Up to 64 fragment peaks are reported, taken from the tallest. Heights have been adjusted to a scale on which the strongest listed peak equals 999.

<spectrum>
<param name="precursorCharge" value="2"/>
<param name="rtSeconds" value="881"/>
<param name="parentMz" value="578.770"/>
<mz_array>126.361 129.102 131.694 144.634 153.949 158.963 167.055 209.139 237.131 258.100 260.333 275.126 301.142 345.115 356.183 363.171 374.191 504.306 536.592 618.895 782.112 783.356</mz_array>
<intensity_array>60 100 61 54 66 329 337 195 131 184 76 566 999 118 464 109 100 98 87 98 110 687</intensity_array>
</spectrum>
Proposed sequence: HHVPQHC[Carbamidomethyl]NK
Estimated confidence: strong
Other possibilities: none
Modifications: carbamidomethylation on C7 | Calculated monoisotopic mass: 1155.5356 Da | Share of listed intensity explained: 38% | Measured neutral mass: 1155.525 Da
Ion assignments: y_1-18 129.10; b_2 275.13; b_3-18 356.18; b_3 374.19; y_6 783.36

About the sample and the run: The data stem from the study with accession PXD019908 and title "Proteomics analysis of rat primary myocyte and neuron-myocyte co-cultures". Sampled organism(s): Rattus norvegicus. Peptides were produced with trypsin as the protease. MS/MS acquired on Q Exactive.